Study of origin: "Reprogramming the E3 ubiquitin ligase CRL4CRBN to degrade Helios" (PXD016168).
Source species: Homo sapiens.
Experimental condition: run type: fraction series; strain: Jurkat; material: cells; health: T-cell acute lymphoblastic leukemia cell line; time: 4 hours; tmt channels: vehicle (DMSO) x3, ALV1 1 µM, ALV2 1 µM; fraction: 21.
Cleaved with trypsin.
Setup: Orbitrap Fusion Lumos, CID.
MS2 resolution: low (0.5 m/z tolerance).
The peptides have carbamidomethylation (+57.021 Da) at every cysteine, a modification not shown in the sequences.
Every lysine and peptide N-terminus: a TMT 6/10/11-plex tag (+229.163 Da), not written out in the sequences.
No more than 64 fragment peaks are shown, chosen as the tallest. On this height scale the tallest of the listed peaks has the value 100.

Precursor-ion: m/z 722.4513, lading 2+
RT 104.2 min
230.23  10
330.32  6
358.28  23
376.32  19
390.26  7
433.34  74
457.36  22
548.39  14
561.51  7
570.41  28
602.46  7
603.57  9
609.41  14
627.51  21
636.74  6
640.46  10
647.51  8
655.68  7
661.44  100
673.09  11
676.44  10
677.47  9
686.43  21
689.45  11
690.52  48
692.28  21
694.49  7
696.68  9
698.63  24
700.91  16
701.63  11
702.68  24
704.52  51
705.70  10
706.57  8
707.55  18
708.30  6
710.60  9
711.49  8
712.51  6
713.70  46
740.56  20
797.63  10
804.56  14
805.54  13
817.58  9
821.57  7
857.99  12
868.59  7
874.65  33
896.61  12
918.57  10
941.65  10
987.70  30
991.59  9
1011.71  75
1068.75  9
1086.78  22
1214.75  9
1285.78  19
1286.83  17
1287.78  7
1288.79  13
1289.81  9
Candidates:
- QVLGLGVN(deam)GK (prob. 0.99)
Mods: deamidation on N8 | Chemical formula: C59[13C]8H116N14[15N]2O18 | Precursor error: +1.2 ppm | Protein: MAP kinase-activated protein kinase 3 (MAPKAPK3, Q16644) | Residues: 48-57 | Species: Homo sapiens | Residues the ladder does not order: none
Fragment ions: 330.32: a(1), 358.28: b(1), 376.32: y(1), 433.34: y(2), 457.36: b(2), 548.39: y(3), 570.41: b(3), 609.41: b(4)-H2O, 627.51: b(4), 647.51: y(4), 686.43: y(5)-H2O, 704.52: y(5), 705.70: y(5) isotope, 713.70: prec-H2O++, 740.56: b(5), 797.63: b(6), 817.58: y(6), 868.59: a(7), 874.65: y(7), 896.61: b(7), 987.70: y(8), 1011.71: b(8), 1068.75: b(9), 1086.78: y(9)